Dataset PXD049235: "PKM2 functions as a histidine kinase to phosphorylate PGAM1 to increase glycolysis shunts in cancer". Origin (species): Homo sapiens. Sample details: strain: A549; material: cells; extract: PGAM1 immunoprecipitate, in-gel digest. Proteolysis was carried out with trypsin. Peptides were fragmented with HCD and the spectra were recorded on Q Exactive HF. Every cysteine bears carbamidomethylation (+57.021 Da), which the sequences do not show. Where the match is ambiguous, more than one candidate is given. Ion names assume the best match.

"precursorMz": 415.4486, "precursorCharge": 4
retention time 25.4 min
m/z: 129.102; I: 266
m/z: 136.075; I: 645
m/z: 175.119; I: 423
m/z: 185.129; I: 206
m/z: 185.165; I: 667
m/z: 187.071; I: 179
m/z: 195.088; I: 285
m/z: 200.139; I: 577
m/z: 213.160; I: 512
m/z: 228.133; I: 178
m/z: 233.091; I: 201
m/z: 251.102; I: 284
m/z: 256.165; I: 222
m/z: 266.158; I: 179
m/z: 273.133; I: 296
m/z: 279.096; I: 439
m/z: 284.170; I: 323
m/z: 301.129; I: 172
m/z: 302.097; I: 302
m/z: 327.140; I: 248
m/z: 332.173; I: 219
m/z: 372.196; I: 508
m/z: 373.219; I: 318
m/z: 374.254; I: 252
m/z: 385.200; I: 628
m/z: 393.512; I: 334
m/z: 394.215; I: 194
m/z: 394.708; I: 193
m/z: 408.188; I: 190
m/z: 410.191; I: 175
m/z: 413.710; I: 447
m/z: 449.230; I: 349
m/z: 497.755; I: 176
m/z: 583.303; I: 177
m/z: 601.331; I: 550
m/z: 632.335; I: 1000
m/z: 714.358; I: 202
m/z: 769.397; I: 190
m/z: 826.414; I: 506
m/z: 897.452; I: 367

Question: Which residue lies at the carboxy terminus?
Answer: R, arginine.

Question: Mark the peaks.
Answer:
m/z 175.119: y1 +R
m/z 374.254: y3 +AK
m/z 632.335: y5 +EE
m/z 769.397: y6 +H
m/z 385.200: y6(2+)
m/z 826.414: y7 +G
m/z 413.710: y7(2+)
m/z 897.452: y8 +A
m/z 449.230: y8(2+)
m/z 497.755: y9(2+) +P
m/z 332.173: y9(3+)
m/z 279.096: b2 +YD
m/z 251.102: a2
m/z 187.071: DA internal
m/z 195.088: GH internal
m/z 200.139: AK internal
m/z 302.097: DAD internal
m/z 136.075: imm Y

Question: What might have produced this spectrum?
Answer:
1) YDADLSPAGHEEAKR (very high, 99%)

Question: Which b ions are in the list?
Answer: b2.

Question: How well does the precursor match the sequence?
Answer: Against the calculated m/z of 415.4497, the error is -2.6 ppm.

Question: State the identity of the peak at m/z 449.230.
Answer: m/z 449.230 is assigned as y8(2+), that is, the last 8 residues (AGHEEAKR), charge 2+.